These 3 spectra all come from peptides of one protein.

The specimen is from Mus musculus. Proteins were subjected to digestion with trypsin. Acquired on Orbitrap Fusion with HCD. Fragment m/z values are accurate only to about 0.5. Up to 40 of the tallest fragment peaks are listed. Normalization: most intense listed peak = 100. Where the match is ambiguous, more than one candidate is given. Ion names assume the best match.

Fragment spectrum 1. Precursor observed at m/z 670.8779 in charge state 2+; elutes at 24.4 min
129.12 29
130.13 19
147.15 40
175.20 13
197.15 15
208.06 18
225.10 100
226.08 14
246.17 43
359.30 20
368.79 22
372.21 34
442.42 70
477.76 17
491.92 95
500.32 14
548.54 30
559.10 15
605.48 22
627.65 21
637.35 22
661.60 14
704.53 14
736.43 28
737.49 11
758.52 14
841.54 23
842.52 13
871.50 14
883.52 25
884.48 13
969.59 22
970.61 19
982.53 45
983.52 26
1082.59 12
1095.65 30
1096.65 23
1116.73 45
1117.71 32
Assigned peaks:
147.15  y1
246.17  y2
359.30  y3
605.48  y5
704.53  y6
841.54  y7
969.59  y8
1116.73  y9
559.10  y9 2+
627.65  y10 2+
225.10  b2
372.21  b3
500.32  b4
637.35  b5
736.43  b6
368.79  b6 2+
883.52  b7
442.42  b7 2+
982.53  b8
491.92  b8 2+
1095.65  b9
548.54  b9 2+
129.12  y1-H2O
208.06  b2-NH3
197.15  a2
737.49  b6 M+1
842.52  y7 M+1
884.48  b7 M+1
983.52  b8 M+1
1096.65  b9 M+1
1117.71  y9 M+1
Ranking:
1. SHFQHVFVIVK | very high, 99%

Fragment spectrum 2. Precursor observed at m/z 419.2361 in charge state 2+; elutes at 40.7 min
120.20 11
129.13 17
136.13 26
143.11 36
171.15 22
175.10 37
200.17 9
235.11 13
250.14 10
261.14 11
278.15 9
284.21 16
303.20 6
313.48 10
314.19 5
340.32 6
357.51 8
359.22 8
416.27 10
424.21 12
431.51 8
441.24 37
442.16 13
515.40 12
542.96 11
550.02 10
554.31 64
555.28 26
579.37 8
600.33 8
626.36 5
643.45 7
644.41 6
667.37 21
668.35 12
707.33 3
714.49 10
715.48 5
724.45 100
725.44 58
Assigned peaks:
175.10  y1
278.15  y2
441.24  y3
554.31  y4
667.37  y5
724.45  y6
171.15  b2
284.21  b3
261.14  y2-NH3
424.21  y3-NH3
707.33  y6-NH3
143.11  a2
136.13  immonium Y
442.16  y3 M+1
555.28  y4 M+1
725.44  y6 M+1
Ranking:
1. IGILYCR | very high, 99%

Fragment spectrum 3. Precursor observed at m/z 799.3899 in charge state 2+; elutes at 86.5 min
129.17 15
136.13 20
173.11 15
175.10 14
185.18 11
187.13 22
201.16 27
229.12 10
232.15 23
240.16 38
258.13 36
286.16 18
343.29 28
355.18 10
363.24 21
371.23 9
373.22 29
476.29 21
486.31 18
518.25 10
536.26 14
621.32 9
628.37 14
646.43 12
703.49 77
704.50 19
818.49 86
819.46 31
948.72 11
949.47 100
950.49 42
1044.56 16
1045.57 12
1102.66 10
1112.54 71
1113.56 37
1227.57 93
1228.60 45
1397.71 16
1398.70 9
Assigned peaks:
175.10  y1
232.15  y2
363.24  y3
476.29  y4
646.43  y6
703.49  y7
818.49  y8
949.47  y9
1112.54  y10
1227.57  y11
1397.71  y13
201.16  b2
258.13  b3
371.23  b4
486.31  b5
628.37  y6-H2O
240.16  b3-H2O
173.11  a2
343.29  a4
621.32  a6
136.13  immonium Y
704.50  y7 M+1
819.46  y8 M+1
950.49  y9 M+1
1113.56  y10 M+1
1228.60  y11 M+1
1398.70  y13 M+1
Ranking:
1. ISGLDYMDGGLLMGR | very high, 99%

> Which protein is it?
Signal-induced proliferation-associated 1-like protein 2 (Sipa1l2, Q80TE4).